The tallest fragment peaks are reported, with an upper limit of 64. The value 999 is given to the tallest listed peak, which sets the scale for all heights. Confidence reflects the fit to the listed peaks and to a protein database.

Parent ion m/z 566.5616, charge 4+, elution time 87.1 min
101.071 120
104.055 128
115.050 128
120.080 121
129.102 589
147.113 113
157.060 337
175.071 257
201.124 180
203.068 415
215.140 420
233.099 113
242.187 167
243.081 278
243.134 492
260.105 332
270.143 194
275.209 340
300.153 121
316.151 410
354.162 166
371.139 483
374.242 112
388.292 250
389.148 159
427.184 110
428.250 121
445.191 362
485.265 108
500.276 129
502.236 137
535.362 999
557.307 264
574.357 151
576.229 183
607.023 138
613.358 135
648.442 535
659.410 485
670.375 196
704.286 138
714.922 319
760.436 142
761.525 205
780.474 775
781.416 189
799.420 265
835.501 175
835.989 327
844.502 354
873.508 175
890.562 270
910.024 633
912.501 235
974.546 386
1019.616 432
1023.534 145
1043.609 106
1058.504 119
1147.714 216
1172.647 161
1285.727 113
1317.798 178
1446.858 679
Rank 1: SDLEMQIEGLKEELIFLKK, 0.99
Precursor mass error: -0.4 ppm
Matched intensity: 77%
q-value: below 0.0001
Precursor neutral mass: 2262.217 Da
Order not fixed by the main ion series: S1-D2, G9-L10
Fragment annotation:
imm. Q 101.071
imm. M 104.055
imm. F 120.080
y1-H2O+ 129.102
y1+ 147.113
a2+ 175.071
b2+ 203.068
int LE-CO 215.140
int LK 242.187
int LE 243.134
int MQ 260.105
y2+ 275.209
int IEG 300.153
b3+ 316.151
int EMQ-H2O 371.139
int LIF 374.242
y3+ 388.292
int EMQ 389.148
b4-H2O+ 427.184
int EGLK 428.250
b4+ 445.191
int LEMQ 502.236
y4+ 535.362
y9++ 574.357
b5+ 576.229
y15+++ 607.023
y5+ 648.442
y11++ 659.410
b6+ 704.286
y12-H2O++ 714.922
y6+ 761.525
y13++ 780.474
y14-H2O++ 835.501
y14-NH3++ 835.989
y14++ 844.502
y7+ 890.562
y15++ 910.024
y16++ 974.546
y8+ 1019.616
y9+ 1147.714
y11+ 1317.798
y12+ 1446.858

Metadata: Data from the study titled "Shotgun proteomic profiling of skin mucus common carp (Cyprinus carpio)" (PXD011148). The sample analysed here came from Cyprinus carpio. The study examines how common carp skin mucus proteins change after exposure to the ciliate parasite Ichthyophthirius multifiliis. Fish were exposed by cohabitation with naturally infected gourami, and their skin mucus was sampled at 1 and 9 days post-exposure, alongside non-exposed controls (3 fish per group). Sample details: material: skin mucus; treatment: Ichthyophthirius multifiliis exposure by cohabitation; time: 9 days post-exposure; group: exposed 9 days. Protein cleavage by trypsin. Recorded on TripleTOF 5600.